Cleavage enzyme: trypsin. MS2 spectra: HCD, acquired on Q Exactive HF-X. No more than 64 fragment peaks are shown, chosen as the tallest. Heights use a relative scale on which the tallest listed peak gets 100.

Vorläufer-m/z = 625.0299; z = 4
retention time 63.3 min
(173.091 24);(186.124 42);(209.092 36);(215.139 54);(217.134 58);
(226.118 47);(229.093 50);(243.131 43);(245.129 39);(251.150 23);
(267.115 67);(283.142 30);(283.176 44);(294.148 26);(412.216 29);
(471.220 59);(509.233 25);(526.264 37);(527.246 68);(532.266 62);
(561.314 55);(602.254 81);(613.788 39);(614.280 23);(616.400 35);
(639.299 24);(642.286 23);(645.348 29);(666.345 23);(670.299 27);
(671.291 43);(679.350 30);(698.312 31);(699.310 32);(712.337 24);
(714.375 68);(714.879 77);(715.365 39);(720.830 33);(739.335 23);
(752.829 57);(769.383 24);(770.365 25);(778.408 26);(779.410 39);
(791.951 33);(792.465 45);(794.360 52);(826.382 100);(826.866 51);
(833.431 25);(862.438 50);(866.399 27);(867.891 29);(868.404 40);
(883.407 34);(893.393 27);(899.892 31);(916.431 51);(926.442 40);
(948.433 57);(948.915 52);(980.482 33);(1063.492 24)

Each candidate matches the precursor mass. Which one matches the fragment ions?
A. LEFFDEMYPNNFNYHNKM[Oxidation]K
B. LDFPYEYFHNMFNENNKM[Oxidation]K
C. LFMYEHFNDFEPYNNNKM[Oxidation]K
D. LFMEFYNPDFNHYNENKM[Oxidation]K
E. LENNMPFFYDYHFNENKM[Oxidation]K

E

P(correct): 99%
Peaks accounted for:
a2 215.139
b2 243.131
y2 294.148
b4 471.220
b5 602.254
y9++ 613.788
y10-CH4SO++ 639.299
y10++ 671.291
b6 699.310
y11-CH4SO++ 720.830
y11++ 752.829
y7-CH4SO 862.438
y13-CH4SO++ 867.891
y13++ 899.892
y7 926.442
y14++ 948.433
y8 1063.492